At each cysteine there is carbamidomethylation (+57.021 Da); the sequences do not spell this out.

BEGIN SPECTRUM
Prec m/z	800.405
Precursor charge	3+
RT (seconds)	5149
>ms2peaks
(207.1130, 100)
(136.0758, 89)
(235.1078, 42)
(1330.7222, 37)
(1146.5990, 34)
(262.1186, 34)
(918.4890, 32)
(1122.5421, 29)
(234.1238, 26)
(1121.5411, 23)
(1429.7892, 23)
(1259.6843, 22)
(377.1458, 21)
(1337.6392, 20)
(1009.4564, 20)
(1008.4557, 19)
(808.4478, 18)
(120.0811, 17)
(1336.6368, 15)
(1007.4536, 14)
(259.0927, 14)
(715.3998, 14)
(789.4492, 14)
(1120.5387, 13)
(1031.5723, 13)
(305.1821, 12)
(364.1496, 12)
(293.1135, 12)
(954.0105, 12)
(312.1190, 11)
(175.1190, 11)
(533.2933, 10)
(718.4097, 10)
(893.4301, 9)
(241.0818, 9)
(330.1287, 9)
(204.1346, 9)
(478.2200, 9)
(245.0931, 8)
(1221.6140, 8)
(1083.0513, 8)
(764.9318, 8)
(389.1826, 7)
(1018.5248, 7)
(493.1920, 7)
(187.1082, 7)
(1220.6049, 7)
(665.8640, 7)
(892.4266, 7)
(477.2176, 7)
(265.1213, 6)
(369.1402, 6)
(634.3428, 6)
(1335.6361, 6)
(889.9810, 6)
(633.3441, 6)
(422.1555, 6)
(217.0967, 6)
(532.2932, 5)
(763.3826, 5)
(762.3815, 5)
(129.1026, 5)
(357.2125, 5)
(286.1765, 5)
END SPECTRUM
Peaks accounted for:
y1-18 129.1026
immonium Y 136.0758
y2-17 187.1082
y2 204.1346
a2 207.1130
b2-18 217.0967
b2 235.1078
internal-EE-18 241.0818
internal-EE 259.0927
internal-SVV 286.1765
internal-YE 293.1135
y3 305.1821
internal-EEA-18 312.1190
internal-EEA 330.1287
internal-KEV 357.2125
b3 364.1496
internal-YEE 422.1555
b4 493.1920
y5 533.2933
y13(2+) 665.8640
y14(2+) 715.3998
y7 718.4097
y15(2+) 764.9318
y8 789.4492
y16(2+) 808.4478
y17(2+) 889.9810
y9 918.4890
y19(2+) 954.0105
y20(2+) 1018.5248
y10 1031.5723
y21(2+) 1083.0513
y11 1146.5990
y12 1259.6843
y13 1330.7222
y14 1429.7892
Interpretation: AYEEAGYSVVAIDLEAGKEVTGK [secure]
Mods: none | Calculated mass: 2398.1904 Da | Bonds covered: 17 of 22 | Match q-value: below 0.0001 | Organism: Bacillus subtilis | Measured neutral mass: 2398.193 Da

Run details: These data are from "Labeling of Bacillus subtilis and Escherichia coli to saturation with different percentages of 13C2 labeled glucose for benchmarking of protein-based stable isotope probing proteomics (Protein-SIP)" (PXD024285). The study's record names Escherichia coli and Bacillus subtilis subsp. subtilis 6051-HGW. Benchmark for protein-based stable isotope probing: Escherichia coli and Bacillus subtilis pure cultures were grown to saturation labeling with glucose in which 0 to 10% was replaced by single-carbon labeled 13C2 glucose (eight levels, triplicate cultures). Proteomes were measured to test algorithms estimating 13C content of peptides. The sample: strain: ATCC 6051; material: cells; medium: Bacillus minimal medium with glucose; treatment: glucose-2-13C labeling; dose: 0% 13C2 glucose (natural abundance). The protease here was trypsin. MS2 spectra: HCD, acquired on Q Exactive Plus.